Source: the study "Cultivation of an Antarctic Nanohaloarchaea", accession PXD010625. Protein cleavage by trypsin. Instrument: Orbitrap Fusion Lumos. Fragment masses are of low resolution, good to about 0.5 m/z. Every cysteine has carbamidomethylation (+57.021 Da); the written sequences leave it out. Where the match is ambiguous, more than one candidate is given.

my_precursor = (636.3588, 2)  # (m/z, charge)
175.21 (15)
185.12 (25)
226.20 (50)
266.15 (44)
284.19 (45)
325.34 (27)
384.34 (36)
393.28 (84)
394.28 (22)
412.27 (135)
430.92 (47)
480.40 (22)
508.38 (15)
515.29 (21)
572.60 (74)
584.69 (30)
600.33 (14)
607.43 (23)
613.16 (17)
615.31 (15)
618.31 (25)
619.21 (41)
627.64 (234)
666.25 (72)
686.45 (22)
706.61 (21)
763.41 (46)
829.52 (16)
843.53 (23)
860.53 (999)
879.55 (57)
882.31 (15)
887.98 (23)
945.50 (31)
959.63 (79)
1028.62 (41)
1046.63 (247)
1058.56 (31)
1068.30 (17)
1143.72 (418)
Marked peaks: {"y1 +R": 175.21, "y3 +FA": 393.28, "y4 +D": 508.38, "y5 +V": 607.43, "y7 +GV": 763.41, "y8 +P": 860.53, "y8²⁺": 430.92, "y9 +V": 959.63, "y9²⁺": 480.40, "y10 +S": 1046.63, "y11 +P": 1143.72, "y11²⁺": 572.60, "b2 +KP": 226.20, "b4 +SV": 412.27, "b9": 879.55, "y8-NH3": 843.53, "y10-H2O": 1028.62, "a4": 384.34, "parent-H2O²⁺": 627.64}
Call: KPSVPGVVDFAR
Estimated confidence: very high
Theoretical neutral mass: 1270.7034 Da | Error: -0.3 ppm | Backbone bonds with an ion: 9 of 11 | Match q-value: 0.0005 | Neutral mass: 1270.703 Da | Stretches of unproven order: G6-V7, F10-A11